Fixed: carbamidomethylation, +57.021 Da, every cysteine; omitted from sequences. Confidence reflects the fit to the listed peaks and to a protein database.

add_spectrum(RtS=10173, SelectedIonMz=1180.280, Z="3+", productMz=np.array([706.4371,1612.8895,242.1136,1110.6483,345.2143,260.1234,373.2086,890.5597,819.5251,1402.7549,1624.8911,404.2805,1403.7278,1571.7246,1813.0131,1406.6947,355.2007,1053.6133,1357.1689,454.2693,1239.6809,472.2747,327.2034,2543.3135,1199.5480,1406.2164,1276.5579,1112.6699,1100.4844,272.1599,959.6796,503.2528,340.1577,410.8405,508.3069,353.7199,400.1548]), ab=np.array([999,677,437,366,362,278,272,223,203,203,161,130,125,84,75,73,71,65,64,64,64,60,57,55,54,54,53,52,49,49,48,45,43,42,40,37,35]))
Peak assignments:
- int(TTG-H2O), 242.1136
- int(TTG), 260.1234
- int(TGI), 272.1599
- y(6)-NH3++, 345.2143
- y(6)++, 353.7199
- int(TTGI), 373.2086
- int(PIYE), 503.2528
- y(6), 706.4371
- y(7), 819.5251
- y(8), 890.5597
- y(9), 1053.6133
- y(10), 1110.6483
- y(11), 1239.6809
- y(12), 1402.7549
- y(26)-NH3++, 1403.7278
- y(14), 1612.8895
Best hit: [Carbamyl]-SGRTTGIVMDSGDGVTHIVPIYEGYALPHAILR
Match probability: 90%
Alternative assignments: none
Intensity explained: 76%
From protein: Beta-actin-like protein 2 (ACTBL2, Q562R1)
Organism: Homo sapiens

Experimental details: The sample analysed here came from Homo sapiens. Sample conditions: material: colon mucosa biopsy (sigmoid); clinical group: ulcerative colitis (non-inflamed tissue); method: nanoLC C18, Q Exactive Plus, positive DDA, label-free. Fragmentation by HCD.